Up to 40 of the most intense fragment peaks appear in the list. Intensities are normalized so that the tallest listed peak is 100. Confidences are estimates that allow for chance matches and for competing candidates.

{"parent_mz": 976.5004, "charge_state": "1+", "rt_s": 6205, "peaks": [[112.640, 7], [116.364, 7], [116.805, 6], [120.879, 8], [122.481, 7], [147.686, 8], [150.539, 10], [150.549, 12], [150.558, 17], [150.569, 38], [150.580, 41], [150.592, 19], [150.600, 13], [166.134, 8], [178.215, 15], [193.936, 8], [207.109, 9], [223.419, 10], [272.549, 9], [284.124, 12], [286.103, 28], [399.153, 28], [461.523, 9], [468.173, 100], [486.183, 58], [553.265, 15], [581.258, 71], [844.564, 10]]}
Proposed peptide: (pyro)-QATDSILVF - good
PTMs: cyclisation to pyroglutamate on the N-terminus
Molecular formula: C45H69N9O15
Precursor error: +1.9 ppm
Explained intensity: 46%
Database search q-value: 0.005
Taxon: Homo sapiens
Precursor neutral mass: 975.493 Da
Order not shown by the fragments: Q1-T3, I6-F9
Fragment matches: 284.12 b3+; 399.15 b4+; 468.17 b5-H2O+; 486.18 b5+; 581.26 b6-H2O+

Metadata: The material is from Homo sapiens. Recorded for this sample: extract: HLA-I bound peptides (immunoprecipitation). No protease digestion was performed before the peptides were measured. Setup: Orbitrap Fusion Lumos, HCD.